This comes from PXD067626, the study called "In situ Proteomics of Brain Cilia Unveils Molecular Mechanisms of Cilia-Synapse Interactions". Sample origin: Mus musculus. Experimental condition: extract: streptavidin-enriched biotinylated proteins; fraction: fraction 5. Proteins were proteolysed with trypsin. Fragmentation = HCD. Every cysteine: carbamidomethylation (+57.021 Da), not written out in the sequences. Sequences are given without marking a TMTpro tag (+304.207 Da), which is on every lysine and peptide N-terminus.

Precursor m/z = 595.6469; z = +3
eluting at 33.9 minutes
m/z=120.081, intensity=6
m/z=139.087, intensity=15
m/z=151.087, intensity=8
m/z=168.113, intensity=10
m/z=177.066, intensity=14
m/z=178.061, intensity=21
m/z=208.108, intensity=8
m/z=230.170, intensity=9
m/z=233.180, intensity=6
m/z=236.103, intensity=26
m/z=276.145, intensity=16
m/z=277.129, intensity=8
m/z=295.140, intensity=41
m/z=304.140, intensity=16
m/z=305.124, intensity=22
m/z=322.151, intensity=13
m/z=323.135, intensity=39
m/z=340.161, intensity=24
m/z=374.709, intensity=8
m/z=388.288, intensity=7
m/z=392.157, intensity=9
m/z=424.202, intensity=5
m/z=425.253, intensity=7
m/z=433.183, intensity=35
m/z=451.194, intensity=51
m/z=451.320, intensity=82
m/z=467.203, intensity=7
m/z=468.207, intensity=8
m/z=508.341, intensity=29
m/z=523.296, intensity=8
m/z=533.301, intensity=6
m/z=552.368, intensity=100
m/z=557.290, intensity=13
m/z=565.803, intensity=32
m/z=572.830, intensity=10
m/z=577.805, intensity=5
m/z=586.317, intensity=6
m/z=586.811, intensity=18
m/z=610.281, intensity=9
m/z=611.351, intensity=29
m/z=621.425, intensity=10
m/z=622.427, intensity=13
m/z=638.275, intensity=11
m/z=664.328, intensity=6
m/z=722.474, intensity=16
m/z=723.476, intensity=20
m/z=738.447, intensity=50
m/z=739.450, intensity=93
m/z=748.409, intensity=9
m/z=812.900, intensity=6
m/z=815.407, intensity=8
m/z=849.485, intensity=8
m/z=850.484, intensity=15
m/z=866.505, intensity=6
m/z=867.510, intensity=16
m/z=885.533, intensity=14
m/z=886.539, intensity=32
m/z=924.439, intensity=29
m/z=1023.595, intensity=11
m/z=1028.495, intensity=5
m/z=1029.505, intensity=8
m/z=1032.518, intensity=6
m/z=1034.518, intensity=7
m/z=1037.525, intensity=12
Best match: NNFEDLHCK
Probability correct: 95%
Close rivals: none
Theoretical neutral mass: 1783.9172 Da | Precursor mass error: +0.9 ppm | From protein: Rab GTPase-activating protein 1-like (Rabgap1l, A6H6A9) | Position in protein: 658-666 | Taxon: Mus musculus
Identified fragments: immonium F 120.08 | y3 2+ 374.71 | y1 451.32 | b2 533.30 | y2 611.35 | y3 748.41 | b5 924.44 | b6 1037.53